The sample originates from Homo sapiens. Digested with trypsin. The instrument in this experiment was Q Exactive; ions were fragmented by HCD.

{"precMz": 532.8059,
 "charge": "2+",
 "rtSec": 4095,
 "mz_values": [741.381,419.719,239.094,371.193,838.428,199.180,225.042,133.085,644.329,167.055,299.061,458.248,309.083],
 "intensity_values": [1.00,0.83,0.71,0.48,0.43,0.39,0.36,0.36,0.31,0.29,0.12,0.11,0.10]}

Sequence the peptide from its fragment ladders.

The precursor ion (m/z 532.8059, charge 2+) has a neutral mass of 1063.597 Da.

y series from the C-terminal end, starting value H2O + H+ (19.018):
y? 458.248: +439.230 = an unread stretch
y? 644.329: +186.081 = W
y? 741.381: +97.052 = P
y? 838.428: +97.047 = P
Delta (MH+ - last y): 226.18 = a gap consistent with L/I + L/I

That gives [226.18 Da]PPW[439.230 Da]; these steps do not settle the rest.

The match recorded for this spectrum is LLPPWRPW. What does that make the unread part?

226.18: LL, 226.168 by calculation
439.230: RPW, 439.233 by calculation
Peptide mass: 1063.597 Da (calculated).

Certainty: 99%
Peak assignments:
199.180: a2
371.193: y5++
419.719: y6++
458.248: y3
644.329: y4
741.381: y5
838.428: y6